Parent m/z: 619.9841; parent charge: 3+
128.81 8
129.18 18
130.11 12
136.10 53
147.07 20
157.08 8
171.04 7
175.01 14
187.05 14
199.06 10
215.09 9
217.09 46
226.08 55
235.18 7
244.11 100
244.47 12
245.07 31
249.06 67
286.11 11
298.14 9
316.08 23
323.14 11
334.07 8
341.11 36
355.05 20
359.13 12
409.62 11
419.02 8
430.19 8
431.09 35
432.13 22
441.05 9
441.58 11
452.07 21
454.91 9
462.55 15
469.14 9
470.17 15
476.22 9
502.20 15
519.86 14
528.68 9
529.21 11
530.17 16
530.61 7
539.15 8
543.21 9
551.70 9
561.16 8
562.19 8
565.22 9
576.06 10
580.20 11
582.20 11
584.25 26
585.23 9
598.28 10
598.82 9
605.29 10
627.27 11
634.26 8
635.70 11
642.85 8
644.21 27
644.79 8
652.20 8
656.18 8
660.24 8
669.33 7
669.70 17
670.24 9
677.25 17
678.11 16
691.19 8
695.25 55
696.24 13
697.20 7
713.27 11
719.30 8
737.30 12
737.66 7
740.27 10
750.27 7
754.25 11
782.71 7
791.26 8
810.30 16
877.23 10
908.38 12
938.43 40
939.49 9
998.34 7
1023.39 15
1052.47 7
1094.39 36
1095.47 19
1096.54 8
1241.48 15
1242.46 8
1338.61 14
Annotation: imm. Y (136.10), y1 (147.07), y2-H2O (226.08), y2 (244.11), a2 (249.06), y3-H2O (341.11), y3 (359.13), y4-NH3 or y8++ (470.17), y5 (584.25), y5 isotope (585.23), y11++ (634.26), y12-H2O++ (660.24), y12++ (669.70), y6 (713.27), b13++ (750.27), y14++ (791.26), y8 (938.43), y8 isotope (939.49), y9 (1052.47)
First choice: YIPFADVNPQEPKDPK
Probability correct: 99%
Not ruled out: none close
Intensity explained: 32%; Bonds covered: 10 of 15; From protein: Leucine--tRNA ligase (leuS, Q114V5); Location: 588-603; Precursor neutral mass: 1856.930 Da; Residues whose order the peaks leave open: Y1-I2, P3-F4, D6-V7, P9-Q10, P12-K13

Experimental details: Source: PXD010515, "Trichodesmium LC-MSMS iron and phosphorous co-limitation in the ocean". The sample comes from Trichodesmium erythraeum IMS101. Sample conditions: strain: IMS101. Protease: trypsin. Analysis was carried out on Orbitrap Fusion. Fragment masses are of low resolution, good to about 0.5 m/z.